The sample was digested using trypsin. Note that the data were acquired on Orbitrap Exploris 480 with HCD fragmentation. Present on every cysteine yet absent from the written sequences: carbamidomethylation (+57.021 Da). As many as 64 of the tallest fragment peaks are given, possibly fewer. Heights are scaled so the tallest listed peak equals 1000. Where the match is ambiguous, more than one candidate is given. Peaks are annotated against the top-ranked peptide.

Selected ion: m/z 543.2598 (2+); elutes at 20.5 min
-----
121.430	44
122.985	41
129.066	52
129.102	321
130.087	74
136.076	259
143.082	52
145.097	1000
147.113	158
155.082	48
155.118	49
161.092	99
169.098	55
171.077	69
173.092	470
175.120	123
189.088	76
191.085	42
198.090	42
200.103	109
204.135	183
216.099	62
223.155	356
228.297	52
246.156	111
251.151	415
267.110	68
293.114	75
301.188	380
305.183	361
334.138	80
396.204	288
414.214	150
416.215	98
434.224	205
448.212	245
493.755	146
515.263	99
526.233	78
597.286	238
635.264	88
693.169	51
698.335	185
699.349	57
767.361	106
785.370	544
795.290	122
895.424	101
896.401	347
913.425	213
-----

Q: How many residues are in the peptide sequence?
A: The peptide has 10 residues.

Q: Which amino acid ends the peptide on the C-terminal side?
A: Lysine, written K.

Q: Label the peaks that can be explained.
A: 147.113: y1 +K, 204.135: y2 +G, 305.183: y3 +T, 434.224: y4 +E, 597.286: y5 +Y, 698.335: y6 +T, 785.370: y7 +S, 913.425: y8 +Q, 173.092: b2 +TA, 129.102: y1-H2O, 130.087: y1-NH3, 416.215: y4-H2O, 767.361: y7-H2O, 895.424: y8-H2O, 896.401: y8-NH3, 448.212: y8-H2O++, 155.082: b2-H2O, 635.264: b6-NH3, 145.097: a2, 161.092: ST-CO internal, 171.077: ST-H2O internal, 189.088: ST internal, 200.103: AQ internal, 216.099: QS internal, 293.114: YE internal, 136.076: imm Y

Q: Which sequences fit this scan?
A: TAQSTYETGK (confidence 99%)

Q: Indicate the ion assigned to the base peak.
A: You are looking at a2 at m/z 145.097, which corresponds to the first 2 residues (TA), charge 1+, minus CO.

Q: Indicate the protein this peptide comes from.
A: Perilipin-4-like (A0A8R2DLM7), residues 234 to 243 (shared; other genes: 21).

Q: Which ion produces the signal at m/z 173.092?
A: m/z 173.092 is assigned as b2, that is, the first 2 residues (TA), charge 1+.

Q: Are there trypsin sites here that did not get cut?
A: No, none.